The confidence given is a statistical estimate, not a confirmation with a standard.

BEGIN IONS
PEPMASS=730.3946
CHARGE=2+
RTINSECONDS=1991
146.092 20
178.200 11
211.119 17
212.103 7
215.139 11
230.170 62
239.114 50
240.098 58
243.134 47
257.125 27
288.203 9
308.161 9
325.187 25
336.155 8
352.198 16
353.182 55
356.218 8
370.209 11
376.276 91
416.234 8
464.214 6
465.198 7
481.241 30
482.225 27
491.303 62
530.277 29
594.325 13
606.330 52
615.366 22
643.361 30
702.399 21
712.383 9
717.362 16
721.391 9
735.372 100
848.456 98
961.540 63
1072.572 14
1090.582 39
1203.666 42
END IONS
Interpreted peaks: int LE-CO = 215.139, tag ion = 230.170, b2-H2O = 239.114, b2-NH3 = 240.098, int LE = 243.134, b2 = 257.125, b3-H2O = 352.198, b3-NH3 = 353.182, int LEL = 356.218, b3 = 370.209, y1 = 376.276, b4-H2O = 481.241, b4-NH3 = 482.225, y2 = 491.303, b5-H2O = 594.325, y3 = 606.330, y4-H2O = 717.362, precursor-H2O++ = 721.391, y4 = 735.372, y5 = 848.456, y6 = 961.540, y7-H2O = 1072.572, y7 = 1090.582, y8 = 1203.666
Possible peptides:
1) QQLELLEDDK[TMT6plex] - 0.99
Calculated monoisotopic mass: 1458.7769 Da | Share of listed intensity explained: 81% | Bonds covered: 8 of 9 | Species: Mus musculus | Measured neutral mass: 1458.775 Da | Order taken from the database: none

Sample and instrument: Species of origin: Mus musculus. Experimental condition: run type: fraction series; material: liver; genotype: Hlcs floxed; time: 24 h fasted; tmt mix: eGFP-injected control and iCre-injected Hlcs liver knockout; fraction: 1. Peptides were produced with trypsin as the protease. Instrument: Orbitrap Fusion Lumos, HCD.